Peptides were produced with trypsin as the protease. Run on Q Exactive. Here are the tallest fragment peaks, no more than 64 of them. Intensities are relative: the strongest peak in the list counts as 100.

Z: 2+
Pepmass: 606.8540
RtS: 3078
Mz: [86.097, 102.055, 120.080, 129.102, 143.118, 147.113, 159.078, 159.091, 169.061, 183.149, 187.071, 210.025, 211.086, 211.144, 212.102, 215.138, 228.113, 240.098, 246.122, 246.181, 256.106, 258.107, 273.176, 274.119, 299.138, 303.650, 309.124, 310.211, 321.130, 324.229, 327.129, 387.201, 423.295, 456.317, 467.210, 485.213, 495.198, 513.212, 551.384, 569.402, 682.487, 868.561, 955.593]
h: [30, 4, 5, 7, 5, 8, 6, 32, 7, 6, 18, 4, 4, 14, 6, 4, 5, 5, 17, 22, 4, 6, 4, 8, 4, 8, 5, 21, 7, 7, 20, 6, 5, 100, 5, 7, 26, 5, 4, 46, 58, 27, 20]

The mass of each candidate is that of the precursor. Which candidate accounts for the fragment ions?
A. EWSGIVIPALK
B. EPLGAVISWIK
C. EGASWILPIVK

Which one? C, EGASWILPIVK. Matching b and y ions: 1 for A, 1 for B and 9 for C.

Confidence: very high, 99%
Matched peaks: immonium L/I = 86.097 | a_1 = 102.055 | y_1-H2O = 129.102 | y_1 = 147.113 | a_2 = 159.078 | immonium W = 159.091 | b_2-H2O = 169.061 | int LP-CO = 183.149 | b_2 = 187.071 | int LP = 211.144 | b_3-H2O = 240.098 | int SW-CO = 246.122 | y_2 = 246.181 | int SW-H2O = 256.106 | b_3 = 258.107 | int SW = 274.119 | int PIV = 310.211 | int ILP = 324.229 | b_4-H2O = 327.129 | int SWI = 387.201 | int LPIV = 423.295 | y_4 = 456.317 | b_5-H2O = 513.212 | y_5 = 569.402 | y_6 = 682.487 | y_7 = 868.561 | y_8 = 955.593